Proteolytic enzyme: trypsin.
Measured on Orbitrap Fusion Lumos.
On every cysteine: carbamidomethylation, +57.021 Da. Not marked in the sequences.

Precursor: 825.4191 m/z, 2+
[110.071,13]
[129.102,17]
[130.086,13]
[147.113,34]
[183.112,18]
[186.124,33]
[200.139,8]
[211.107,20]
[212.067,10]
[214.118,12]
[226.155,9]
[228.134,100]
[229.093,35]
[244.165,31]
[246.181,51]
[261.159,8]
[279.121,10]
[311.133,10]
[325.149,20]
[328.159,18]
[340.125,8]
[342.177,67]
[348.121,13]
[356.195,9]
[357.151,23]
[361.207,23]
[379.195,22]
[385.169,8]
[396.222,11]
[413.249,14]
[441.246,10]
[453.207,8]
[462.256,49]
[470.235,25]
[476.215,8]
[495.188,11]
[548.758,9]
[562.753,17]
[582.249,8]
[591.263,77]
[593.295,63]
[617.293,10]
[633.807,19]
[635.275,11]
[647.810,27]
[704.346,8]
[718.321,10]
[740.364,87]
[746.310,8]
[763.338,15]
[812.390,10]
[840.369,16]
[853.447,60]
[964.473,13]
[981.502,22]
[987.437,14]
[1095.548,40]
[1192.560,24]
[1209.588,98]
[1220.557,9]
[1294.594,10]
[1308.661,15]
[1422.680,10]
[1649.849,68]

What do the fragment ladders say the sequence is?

With a charge of 2+, the precursor at m/z 825.4191 amounts to 1648.824 Da as a neutral molecule.

The y ions, taken from the C-terminus, build up from water plus a proton (19.018):
y1 147.113: +128.095 = K
y2 246.181: +99.068 = V
y3 361.207: +115.026 = D
y4 462.256: +101.049 = T
y5 593.295: +131.039 = M
y6 740.364: +147.069 = F
y7 853.447: +113.083 = L/I
y8 981.502: +128.055 = Q
y9 1095.548: +114.046 = N
y10 1209.588: +114.040 = N
y11 1308.661: +99.073 = V
Delta mass, final y ion to intact peptide (MH+): 341.17 = a gap (residues unknown)

From a start of one proton (1.007), the b ions read from the N-terminal end:
b2 228.134: +227.127 = maybe A + R, or L/I + N, or Q + V; order not shown
b3 342.177: +114.043 = N
b4 441.246: +99.069 = V

These steps get as far as [gap 227.127]NVNNQLFMTDVK, leaving the gaps open. Read L as L or I.

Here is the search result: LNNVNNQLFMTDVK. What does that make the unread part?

227.127 Da is LN, whose residues add up to 227.127.
Peptide mass: 1648.824 Da (calculated).

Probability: 0.99
Peak labels: y1-H2O 129.102, y1-NH3 130.086, y1 147.113, int NV-CO 186.124, a2 200.139, b2-NH3 211.107, int NV 214.118, b2 228.134, int NN 229.093, y2 246.181, int LF 261.159, b3-NH3 325.149, int NNV 328.159, b3 342.177, int MTD 348.121, int NQL 356.195, int NNQ 357.151, y3 361.207, a4 413.249, b4 441.246, y4 462.256, int NNQL 470.235, int FMTD 495.188, y5 593.295, y6 740.364, y7 853.447, y8-NH3 964.473, y8 981.502, y9 1095.548, y10-NH3 1192.560, y10 1209.588, y11 1308.661